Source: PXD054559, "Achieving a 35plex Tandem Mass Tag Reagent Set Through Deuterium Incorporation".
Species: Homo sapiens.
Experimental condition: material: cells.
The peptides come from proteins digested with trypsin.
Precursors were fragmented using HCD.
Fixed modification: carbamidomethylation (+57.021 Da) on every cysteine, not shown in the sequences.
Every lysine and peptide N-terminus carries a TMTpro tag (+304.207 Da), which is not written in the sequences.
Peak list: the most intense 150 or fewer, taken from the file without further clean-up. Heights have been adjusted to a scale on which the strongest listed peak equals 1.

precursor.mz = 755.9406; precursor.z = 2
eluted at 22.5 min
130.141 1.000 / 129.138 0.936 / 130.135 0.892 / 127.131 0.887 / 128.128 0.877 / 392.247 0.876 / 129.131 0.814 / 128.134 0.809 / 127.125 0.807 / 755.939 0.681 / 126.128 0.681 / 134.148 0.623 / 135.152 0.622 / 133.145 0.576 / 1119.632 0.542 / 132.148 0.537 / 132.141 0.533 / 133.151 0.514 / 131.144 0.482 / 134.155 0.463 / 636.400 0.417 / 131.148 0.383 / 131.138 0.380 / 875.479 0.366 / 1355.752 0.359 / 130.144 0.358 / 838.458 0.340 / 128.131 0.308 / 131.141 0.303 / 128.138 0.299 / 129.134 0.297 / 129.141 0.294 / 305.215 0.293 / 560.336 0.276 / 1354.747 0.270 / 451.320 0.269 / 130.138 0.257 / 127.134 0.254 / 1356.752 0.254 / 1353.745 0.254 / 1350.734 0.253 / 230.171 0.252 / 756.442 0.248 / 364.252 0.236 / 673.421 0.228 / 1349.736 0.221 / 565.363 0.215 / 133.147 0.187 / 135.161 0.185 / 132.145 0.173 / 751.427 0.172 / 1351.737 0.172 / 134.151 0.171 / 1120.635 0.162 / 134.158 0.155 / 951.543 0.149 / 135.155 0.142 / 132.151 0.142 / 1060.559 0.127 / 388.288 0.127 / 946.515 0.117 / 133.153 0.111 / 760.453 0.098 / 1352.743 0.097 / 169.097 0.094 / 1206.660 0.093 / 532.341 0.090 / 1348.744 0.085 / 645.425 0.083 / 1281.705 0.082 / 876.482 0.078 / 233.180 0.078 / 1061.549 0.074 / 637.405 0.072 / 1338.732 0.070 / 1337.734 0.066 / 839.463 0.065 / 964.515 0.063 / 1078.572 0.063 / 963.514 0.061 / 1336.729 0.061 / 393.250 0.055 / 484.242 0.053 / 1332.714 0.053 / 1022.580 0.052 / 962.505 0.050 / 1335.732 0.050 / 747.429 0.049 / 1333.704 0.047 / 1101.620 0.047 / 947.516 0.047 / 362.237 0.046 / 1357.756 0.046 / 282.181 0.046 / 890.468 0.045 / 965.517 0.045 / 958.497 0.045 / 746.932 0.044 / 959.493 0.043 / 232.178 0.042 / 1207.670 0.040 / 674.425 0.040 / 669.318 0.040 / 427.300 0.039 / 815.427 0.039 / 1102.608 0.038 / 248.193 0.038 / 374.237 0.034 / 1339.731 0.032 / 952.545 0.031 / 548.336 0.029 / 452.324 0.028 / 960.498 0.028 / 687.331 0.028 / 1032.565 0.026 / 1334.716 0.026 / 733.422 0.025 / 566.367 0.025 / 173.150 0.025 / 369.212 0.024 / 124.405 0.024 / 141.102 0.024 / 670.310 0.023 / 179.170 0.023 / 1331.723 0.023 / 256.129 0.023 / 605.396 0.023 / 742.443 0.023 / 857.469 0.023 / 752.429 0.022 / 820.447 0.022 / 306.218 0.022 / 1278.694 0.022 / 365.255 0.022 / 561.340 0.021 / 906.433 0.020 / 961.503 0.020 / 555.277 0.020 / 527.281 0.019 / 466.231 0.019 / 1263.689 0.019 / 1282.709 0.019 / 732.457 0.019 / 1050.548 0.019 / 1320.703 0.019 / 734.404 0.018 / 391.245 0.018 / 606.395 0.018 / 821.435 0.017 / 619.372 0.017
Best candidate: SPALSDANK (confidence 0.99)
Elemental formula: C53[13C]14H113N13[15N]4O21
Monoisotopic mass: 1509.8648 Da
Mass error: +1.2 ppm
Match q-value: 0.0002
From protein: DNA mismatch repair protein Msh6 (MSH6, P52701)
Species: Homo sapiens
Measured neutral mass: 1509.867 Da
Peak labels:
  126.128 reporter ion
  127.125 reporter ion
  127.131 reporter ion
  127.134 reporter ion
  128.128 reporter ion
  128.131 reporter ion
  128.134 reporter ion
  128.138 reporter ion
  129.131 reporter ion
  129.134 reporter ion
  129.138 reporter ion
  129.141 reporter ion
  130.135 reporter ion
  130.138 reporter ion
  130.141 reporter ion
  130.144 reporter ion
  131.138 reporter ion
  131.141 reporter ion
  131.144 reporter ion
  131.148 reporter ion
  132.141 reporter ion
  132.145 reporter ion
  132.148 reporter ion
  132.151 reporter ion
  133.145 reporter ion
  133.147 reporter ion
  133.151 reporter ion
  133.153 reporter ion
  134.148 reporter ion
  134.151 reporter ion
  134.155 reporter ion
  134.158 reporter ion
  135.152 reporter ion
  135.155 reporter ion
  135.161 reporter ion
  141.102 internal PA-CO
  169.097 internal PA
  282.181 internal PAL
  305.215 intact tag
  306.218 intact tag isotope
  364.252 a1
  365.255 a1 isotope
  369.212 internal PALS
  392.247 b1
  393.250 b1 isotope
  451.320 y1
  452.324 y1 isotope
  484.242 internal PALSD
  532.341 a3
  548.336 y2-NH3
  555.277 internal PALSDA
  560.336 b3
  561.340 b3 isotope
  565.363 y2
  566.367 y2 isotope
  619.372 y3-NH3
  636.400 y3
  637.405 y3 isotope
  645.425 a4
  673.421 b4
  674.425 b4 isotope
  732.457 a5
  733.422 y4-H2O
  734.404 y4-NH3
  742.443 b5-H2O
  746.932 prec-H2O²⁺
  747.429 prec-NH3²⁺
  751.427 y4
  752.429 y4 isotope
  755.939 prec²⁺
  756.442 prec²⁺ isotope
  760.453 b5
  820.447 y5-H2O
  821.435 y5-NH3
  838.458 y5
  839.463 y5 isotope
  857.469 b6-H2O
  875.479 b6
  876.482 b6 isotope
  946.515 b7
  947.516 b7 isotope
  951.543 y6
  952.545 y6 isotope
  1022.580 y7
  1032.565 a8
  1060.559 b8
  1101.620 y8-H2O
  1102.608 y8-NH3
  1119.632 y8
  1120.635 y8 isotope